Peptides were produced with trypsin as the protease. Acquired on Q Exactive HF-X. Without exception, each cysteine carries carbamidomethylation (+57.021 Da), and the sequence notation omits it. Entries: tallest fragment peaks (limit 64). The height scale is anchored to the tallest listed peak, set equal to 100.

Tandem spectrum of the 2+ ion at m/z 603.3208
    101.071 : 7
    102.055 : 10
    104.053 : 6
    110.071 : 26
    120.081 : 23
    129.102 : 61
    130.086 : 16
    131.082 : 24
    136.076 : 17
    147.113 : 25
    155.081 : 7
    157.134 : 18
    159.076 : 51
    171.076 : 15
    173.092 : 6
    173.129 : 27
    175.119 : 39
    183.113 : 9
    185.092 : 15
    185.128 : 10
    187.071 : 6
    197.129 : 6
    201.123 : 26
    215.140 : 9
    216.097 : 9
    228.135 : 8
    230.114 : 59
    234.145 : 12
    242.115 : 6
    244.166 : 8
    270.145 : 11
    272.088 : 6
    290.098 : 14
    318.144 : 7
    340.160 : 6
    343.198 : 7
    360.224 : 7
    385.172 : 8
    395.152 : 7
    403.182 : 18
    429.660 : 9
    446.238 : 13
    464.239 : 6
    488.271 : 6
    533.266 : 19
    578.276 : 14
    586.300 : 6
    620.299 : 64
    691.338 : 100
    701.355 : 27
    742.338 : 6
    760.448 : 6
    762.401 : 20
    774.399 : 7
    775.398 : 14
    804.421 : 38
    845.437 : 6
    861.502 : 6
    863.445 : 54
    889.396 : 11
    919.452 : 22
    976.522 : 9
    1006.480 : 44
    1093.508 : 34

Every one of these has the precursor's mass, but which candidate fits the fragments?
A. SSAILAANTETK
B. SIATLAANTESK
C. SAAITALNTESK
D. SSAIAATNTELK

SAAITALNTESK (C). Matched b and y ion counts: 1 for A, 5 for B, 10 for C and 1 for D.

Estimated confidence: confident
Fragment ions:
102.06,Imm-E
129.10,y1-H2O+
130.09,y1-NH3+
131.08,a2+
147.11,y1+
159.08,b2+
230.11,b3+
234.15,y2+
343.20,b4+
464.24,y4+
578.28,y5+
762.40,y7+
845.44,y8-H2O+
863.45,y8+
976.52,y9+